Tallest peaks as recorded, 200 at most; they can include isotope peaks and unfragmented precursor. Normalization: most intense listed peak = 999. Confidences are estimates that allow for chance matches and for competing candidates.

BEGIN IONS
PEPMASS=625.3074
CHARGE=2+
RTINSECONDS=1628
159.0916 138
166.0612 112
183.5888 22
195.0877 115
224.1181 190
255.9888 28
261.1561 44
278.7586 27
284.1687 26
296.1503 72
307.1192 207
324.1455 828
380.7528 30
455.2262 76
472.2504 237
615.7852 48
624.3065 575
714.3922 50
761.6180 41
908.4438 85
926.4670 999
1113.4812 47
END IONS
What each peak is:
ion	m/z
y(2)	261.1561
y(4)	472.2504
y(6)	714.3922
y(8)	926.4670
b(2)	324.1455
y(4)-NH3	455.2262
a(2)	296.1503
imm. W	159.0916
First choice: WHPDKNPNNK, probability 90%
Modified residues: none
Elemental formula: C55H80N18O16
Cleavages seen: 4 of 9
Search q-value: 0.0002
Observed mass: 1248.600 Da
Order not shown by the fragments: W1-H2, P3-D4, K5-N6, P7-N8, N9-K10

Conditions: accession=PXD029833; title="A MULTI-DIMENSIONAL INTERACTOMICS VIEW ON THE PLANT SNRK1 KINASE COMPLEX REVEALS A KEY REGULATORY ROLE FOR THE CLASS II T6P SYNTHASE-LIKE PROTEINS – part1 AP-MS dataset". Derived from Arabidopsis thaliana. Protease used: trypsin.